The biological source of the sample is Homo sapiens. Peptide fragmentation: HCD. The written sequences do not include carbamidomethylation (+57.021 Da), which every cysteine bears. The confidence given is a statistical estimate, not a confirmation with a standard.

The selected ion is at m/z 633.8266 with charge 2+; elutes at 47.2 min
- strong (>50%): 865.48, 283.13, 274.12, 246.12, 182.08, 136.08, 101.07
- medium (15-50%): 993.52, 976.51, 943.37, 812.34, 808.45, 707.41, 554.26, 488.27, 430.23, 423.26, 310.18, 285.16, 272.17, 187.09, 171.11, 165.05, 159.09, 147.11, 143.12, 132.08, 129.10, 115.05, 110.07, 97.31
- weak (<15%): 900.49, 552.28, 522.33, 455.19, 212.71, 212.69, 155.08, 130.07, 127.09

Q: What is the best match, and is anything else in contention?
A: SWQGTGQVIYK - 0.99

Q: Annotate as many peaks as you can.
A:
a2: 246.12
b2: 274.12
y8: 865.48
Q immonium: 101.07
Y immonium: 136.08
y9-NH3: 976.51
y9-H2O++: 488.27
y9: 993.52
y2: 310.18
y1-H2O: 129.10
y1: 147.11
y6: 707.41
y3: 423.26
y7: 808.45
W immonium: 159.09
internal GQV: 285.16
y4: 522.33

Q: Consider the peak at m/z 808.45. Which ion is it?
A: The annotation at m/z 808.45 is y7, which stands for the last 7 residues (TGQVIYK), charge 1+.